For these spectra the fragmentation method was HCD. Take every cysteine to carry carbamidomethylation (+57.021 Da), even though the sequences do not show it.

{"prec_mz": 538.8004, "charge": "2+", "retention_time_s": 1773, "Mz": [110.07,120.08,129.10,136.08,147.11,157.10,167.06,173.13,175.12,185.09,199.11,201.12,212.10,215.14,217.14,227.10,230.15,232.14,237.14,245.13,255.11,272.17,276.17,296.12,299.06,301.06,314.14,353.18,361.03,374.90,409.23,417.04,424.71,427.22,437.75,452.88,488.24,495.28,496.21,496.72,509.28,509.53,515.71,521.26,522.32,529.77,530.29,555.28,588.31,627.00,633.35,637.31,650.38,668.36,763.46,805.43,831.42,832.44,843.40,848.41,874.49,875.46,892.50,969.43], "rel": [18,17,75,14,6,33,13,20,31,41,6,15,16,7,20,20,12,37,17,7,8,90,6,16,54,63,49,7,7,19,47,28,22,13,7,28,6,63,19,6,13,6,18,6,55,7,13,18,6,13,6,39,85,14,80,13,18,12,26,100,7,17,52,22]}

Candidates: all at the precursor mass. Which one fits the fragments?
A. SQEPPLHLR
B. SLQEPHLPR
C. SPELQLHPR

Option: C; peptide: SPELQLHPR.

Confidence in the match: 0.99
Assigned peaks: 110.07 -> H immonium | 157.10 -> a2 | 175.12 -> y1 | 185.09 -> b2 | 199.11 -> int(PE-CO) | 227.10 -> int(PE) | 272.17 -> y2 | 296.12 -> b3-H2O | 314.14 -> b3 | 409.23 -> y3 | 427.22 -> b4 | 437.75 -> y7-H2O++ | 495.28 -> y8++ | 522.32 -> y4 | 530.29 -> prec-NH3++ | 555.28 -> b5 | 633.35 -> y5-NH3 | 650.38 -> y5 | 668.36 -> b6 | 763.46 -> y6 | 805.43 -> b7 | 874.49 -> y7-H2O | 892.50 -> y7